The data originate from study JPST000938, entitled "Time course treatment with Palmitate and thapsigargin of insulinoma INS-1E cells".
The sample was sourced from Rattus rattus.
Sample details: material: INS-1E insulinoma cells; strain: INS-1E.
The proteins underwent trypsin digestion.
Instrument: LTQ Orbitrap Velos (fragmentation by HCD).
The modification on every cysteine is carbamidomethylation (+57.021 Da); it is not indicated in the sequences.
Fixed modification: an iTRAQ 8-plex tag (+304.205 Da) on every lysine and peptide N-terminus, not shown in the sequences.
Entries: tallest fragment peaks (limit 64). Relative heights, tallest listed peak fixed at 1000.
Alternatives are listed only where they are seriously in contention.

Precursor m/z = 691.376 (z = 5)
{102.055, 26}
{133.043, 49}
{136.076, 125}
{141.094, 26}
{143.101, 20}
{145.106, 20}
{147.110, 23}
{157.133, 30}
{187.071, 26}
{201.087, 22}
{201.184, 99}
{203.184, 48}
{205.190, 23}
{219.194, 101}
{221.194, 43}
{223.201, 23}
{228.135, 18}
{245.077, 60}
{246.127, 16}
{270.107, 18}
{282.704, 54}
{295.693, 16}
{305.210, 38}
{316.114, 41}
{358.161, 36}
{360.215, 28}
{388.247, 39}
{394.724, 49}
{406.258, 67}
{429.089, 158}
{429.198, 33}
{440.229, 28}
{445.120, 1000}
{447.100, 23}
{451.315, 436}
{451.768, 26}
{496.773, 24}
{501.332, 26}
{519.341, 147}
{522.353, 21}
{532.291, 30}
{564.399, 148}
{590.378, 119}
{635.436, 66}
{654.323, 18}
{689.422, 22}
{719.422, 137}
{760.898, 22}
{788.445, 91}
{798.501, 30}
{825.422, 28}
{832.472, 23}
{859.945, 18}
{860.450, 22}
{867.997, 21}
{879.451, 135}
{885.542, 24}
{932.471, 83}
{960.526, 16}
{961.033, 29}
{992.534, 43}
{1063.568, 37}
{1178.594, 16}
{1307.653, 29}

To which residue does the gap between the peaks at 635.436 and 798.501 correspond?
Gap 163.065: tyrosine (Y), residue mass 163.063.

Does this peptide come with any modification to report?
Yes: deamidation on N19.

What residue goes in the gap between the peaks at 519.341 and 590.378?
The distance between the peaks is 71.037, which fits the residue mass of alanine (A), 71.037.

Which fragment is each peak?
451.315 = y1 | 564.399 = y2 | 282.704 = y2 2+ | 635.436 = y3 | 798.501 = y4 | 885.542 = y5 | 832.472 = y10 2+ | 867.997 = y11 2+ | 960.526 = y13 2+ | 406.258 = b1 | 519.341 = b2 | 590.378 = b3 | 719.422 = b4 | 879.451 = b5 | 992.534 = b6 | 1063.568 = b7 | 1178.594 = b8 | 1307.653 = b9 | 501.332 = b2-H2O | 316.114 = internal ADE | 358.161 = internal DEL | 429.198 = internal LADE | 689.422 = internal NAAK | 102.055 = immonium E | 133.043 = immonium C(cam) | 136.076 = immonium Y | 305.210 = cleaved tag | 961.033 = y13 2+ 13C

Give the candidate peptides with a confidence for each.
TIAECLADELINAAKGSSN(deam)SYAIK
Reliability: 85%
Alternatives: nothing close

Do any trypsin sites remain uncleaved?
1, on the C-terminal side of K15.